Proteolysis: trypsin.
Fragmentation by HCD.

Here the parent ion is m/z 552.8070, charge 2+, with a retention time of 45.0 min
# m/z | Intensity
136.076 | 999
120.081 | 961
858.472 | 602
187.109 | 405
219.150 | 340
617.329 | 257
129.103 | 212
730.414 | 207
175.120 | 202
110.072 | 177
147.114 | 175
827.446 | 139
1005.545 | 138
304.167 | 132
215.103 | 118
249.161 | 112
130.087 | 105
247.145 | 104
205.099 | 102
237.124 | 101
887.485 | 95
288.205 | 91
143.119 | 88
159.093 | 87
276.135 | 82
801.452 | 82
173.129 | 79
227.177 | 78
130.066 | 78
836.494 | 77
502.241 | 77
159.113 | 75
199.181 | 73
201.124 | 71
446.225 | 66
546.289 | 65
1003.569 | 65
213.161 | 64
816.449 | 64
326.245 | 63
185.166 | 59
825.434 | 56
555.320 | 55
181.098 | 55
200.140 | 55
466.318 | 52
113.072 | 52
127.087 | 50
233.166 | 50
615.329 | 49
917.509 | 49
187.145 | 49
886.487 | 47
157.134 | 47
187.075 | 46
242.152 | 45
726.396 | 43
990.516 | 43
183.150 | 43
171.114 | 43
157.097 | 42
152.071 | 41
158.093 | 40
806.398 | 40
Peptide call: VFGAIAEELR, 99%
Mods: none
Chemical formula: C50H81N13O15
Monoisotopic mass: 1103.5975 Da
Bond coverage: 8 of 9
Peak identities:
y1	175.120
y2	288.205
y4	546.289
y5	617.329
y6	730.414
y7	801.452
y8	858.472
y9	1005.545
b2	247.145
b3	304.167
y1-17	158.093
a2	219.150
internal-GAI	242.152
internal-FGA	276.135
imm. F	120.081